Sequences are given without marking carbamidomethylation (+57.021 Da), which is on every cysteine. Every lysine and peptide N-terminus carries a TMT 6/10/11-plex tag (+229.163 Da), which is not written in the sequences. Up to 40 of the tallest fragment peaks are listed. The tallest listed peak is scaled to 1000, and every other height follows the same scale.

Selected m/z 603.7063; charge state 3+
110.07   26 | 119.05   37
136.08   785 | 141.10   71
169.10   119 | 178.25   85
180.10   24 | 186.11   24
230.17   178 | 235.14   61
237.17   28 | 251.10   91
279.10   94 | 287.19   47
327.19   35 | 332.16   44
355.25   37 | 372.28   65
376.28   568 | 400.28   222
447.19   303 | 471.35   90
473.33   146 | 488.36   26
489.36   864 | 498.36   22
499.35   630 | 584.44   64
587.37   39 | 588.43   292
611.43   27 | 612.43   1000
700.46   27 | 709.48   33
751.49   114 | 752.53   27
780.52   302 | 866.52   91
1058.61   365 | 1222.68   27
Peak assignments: Imm-Y 136.08 | internal PA-CO 141.10 | internal PA 169.10 | tag ion 230.17 | internal YD-CO 251.10 | internal YD 279.10 | b(1) 287.19 | internal PAY 332.16 | a(2) 372.28 | y(1) 376.28 | b(2) 400.28 | internal PAYD 447.19 | a(3) 471.35 | y(2) 489.36 | b(3) 499.35 | a(4) 584.44 | y(3) 588.43 | b(4) 612.43 | b(5) 709.48 | y(4) 751.49 | a(6) 752.53 | b(6) 780.52 | y(5) 866.52 | b(8) 1058.61
Candidate: GLVLPAYDYVLK, confident
Calculated monoisotopic mass: 1808.0854 Da
Explained intensity: 91%
Cleavages seen: 11 of 11
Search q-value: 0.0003
From protein: Glycine--tRNA ligase alpha subunit (glyQ, B8FUJ1)
Position in protein: 227-238
Neutral mass: 1808.097 Da
Stretches of unproven order: none

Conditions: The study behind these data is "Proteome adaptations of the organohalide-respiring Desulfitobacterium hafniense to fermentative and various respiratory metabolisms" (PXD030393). Sample origin: Desulfitobacterium hafniense DCB-2. Sample details: strain: DCB-2; material: cells; extract: OFF-Gel peptide fraction; fraction: 05. Enzymatic digestion was performed using trypsin. Fragment spectra were generated by HCD and measured on Orbitrap Fusion Lumos.